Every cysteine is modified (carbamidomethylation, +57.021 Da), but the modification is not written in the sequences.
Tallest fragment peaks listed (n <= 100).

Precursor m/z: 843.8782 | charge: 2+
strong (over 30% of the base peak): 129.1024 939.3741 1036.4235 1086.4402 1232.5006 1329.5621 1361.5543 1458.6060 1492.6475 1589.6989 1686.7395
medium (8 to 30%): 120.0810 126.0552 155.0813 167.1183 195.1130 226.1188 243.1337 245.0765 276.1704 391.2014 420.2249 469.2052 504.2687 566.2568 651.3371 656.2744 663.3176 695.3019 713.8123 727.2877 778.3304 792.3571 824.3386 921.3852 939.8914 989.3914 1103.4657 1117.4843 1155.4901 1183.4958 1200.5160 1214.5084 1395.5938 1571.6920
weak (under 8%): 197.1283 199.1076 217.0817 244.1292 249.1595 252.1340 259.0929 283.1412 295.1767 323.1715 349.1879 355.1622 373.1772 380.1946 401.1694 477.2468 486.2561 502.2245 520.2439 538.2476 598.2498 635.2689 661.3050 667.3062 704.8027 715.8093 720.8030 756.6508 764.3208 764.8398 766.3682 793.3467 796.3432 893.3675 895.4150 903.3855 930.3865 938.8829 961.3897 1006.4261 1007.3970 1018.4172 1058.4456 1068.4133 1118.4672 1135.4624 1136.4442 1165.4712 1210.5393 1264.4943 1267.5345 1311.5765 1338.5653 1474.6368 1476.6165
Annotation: 504.2687 y4, 651.3371 y5, 766.3682 y6, 895.4150 y7, 1267.5345 y11, 1338.5653 y12, 1395.5938 y13, 1492.6475 y14, 1589.6989 y15, 195.1130 b2, 349.1879 b4, 420.2249 b5, 477.2468 b6, 663.3176 b8, 792.3571 b9, 1036.4235 b11, 1183.4958 b12, 1311.5765 b13, 713.8123 b14^2, 778.3304 b15^2, 243.1337 y2-H2O, 486.2561 y4-H2O, 1474.6368 y14-H2O, 1571.6920 y15-H2O, 903.3855 b10-H2O, 1018.4172 b11-H2O, 704.8027 b14-H2O^2, 167.1183 a2, 155.0813 internal PG, 217.0817 internal ED-CO, 226.1188 internal PGA, 244.1292 internal KD, 245.0765 internal ED, 252.1340 internal PPG, 259.0929 internal EE, 276.1704 internal FK, 283.1412 internal PGAG, 323.1715 internal PPGA, 380.1946 internal PPGAG, 391.2014 internal DFK, 469.2052 internal PGAGGE, 520.2439 internal EDFK, 120.0810 immonium F
Match: PPPGAGGEEEDFKDEL [very high]
Modifications: none
Neutral mass: 1685.742 Da
Termini: one end was not made by the enzyme
Stretches of unproven order: G7-E8

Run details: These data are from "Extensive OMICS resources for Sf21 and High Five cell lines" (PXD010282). Species listed for the study: Spodoptera frugiperda and Trichoplusia ni. Cleavage enzyme: trypsin. Note that fragments of known charge are reported as if singly charged.